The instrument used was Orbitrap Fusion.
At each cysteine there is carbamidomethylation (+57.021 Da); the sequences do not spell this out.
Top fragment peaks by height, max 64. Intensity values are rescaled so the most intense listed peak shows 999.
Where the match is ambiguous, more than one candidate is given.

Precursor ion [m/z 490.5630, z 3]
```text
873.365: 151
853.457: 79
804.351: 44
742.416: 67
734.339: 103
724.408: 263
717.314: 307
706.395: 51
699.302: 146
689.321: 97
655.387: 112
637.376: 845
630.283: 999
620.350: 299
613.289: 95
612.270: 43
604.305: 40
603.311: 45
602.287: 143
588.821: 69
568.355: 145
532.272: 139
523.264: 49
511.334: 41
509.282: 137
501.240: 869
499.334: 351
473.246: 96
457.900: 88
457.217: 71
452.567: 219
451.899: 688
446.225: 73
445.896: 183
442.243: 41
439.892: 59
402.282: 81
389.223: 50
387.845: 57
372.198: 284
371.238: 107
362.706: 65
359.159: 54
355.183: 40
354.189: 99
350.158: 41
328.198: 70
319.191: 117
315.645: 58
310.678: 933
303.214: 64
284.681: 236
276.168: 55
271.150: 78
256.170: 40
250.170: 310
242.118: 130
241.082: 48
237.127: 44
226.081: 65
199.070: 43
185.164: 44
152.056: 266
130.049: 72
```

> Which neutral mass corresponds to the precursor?
Taking the proton mass 1.00728 off the m/z and then multiplying by 3 gives 1468.667 Da.

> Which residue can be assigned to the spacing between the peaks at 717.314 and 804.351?
With a residue mass of 87.032, serine (S) matches the gap of 87.037.

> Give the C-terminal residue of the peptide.
Lysine, written K.

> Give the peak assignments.
303.214 (y2 +RK); 402.282 (y3 +V); 499.334 (y4 +P); 250.170 (y4(2+)); 271.150 (b2 +RN); 372.198 (b3 +T); 501.240 (b4 +E); 630.283 (b5 +E); 315.645 (b5(2+)); 717.314 (b6 +S); 359.159 (b6(2+)); 804.351 (b7 +S); 568.355 (y5-H3PO4); 284.681 (y5-H3PO4(2+)); 655.387 (y6-H3PO4); 328.198 (y6-H3PO4(2+)); 742.416 (y7-H3PO4); 354.189 (b3-H2O); 242.118 (b4-H2O(2+)); 612.270 (b5-H2O); 699.302 (b6-H2O); 350.158 (b6-H2O(2+)); 873.365 (b8-H3PO4); 473.246 (a4); 602.287 (a5); 689.321 (a6); 457.900 (precursor-H3PO4(3+))

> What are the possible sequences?
RNTEESSS[Phospho]PVRK
Chance of being right: 99%
Not ruled out: -

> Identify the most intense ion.
m/z 630.283, ion b5, the first 5 residues (RNTEE), charge 1+.

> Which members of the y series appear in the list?
y2, y3 and y4.

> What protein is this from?
Zinc finger CCCH domain-containing protein 13 (ZC3H13, Q5T200), residues 103 to 114.

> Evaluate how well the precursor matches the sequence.
The theoretical value, m/z 490.5630, yields a relative error of 0.0 ppm.